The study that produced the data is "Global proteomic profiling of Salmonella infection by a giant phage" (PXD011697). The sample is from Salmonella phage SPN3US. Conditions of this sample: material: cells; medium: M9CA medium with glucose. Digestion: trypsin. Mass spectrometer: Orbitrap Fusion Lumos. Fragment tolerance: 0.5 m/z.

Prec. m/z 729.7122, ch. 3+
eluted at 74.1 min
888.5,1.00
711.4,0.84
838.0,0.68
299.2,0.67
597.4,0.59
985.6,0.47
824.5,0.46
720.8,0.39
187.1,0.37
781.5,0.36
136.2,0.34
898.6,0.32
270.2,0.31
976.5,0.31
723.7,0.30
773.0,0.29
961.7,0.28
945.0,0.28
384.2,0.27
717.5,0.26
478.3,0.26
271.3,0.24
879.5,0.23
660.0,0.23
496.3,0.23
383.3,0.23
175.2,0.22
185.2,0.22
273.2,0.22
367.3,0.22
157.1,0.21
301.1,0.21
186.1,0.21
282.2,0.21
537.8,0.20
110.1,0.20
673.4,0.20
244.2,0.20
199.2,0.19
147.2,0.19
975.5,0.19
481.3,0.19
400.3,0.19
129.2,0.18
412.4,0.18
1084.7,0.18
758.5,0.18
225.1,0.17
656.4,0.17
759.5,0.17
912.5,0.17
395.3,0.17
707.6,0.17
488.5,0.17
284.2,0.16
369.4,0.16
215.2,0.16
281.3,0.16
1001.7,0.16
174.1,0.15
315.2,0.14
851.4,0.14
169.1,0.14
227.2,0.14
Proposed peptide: QGLITLQDDELHINPTHSR
Estimated confidence: confident
Also possible: none in contention
Modified residues: none
Chemical formula: C93H151N29O32
Precursor mass error: +3.1 ppm
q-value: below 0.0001
Precursor neutral mass: 2186.115 Da
Explained peaks: immonium H = 110.1, b2-NH3 = 169.1, y1 = 175.2, y2-H2O = 244.2, b3-H2O = 281.3, b3 = 299.2, b4-NH3 = 395.3, b4 = 412.4, y8++ = 481.3, b5-NH3 = 496.3, y9++ = 537.8, y5 = 597.4, y11++ = 660.0, b12-H2O++ = 673.4, y6 = 711.4, y12++ = 717.5, parent-H2O+++ = 723.7, y13++ = 781.5, y7 = 824.5, y14++ = 838.0, y15++ = 888.5, y16++ = 945.0, y8 = 961.7, y17++ = 1001.7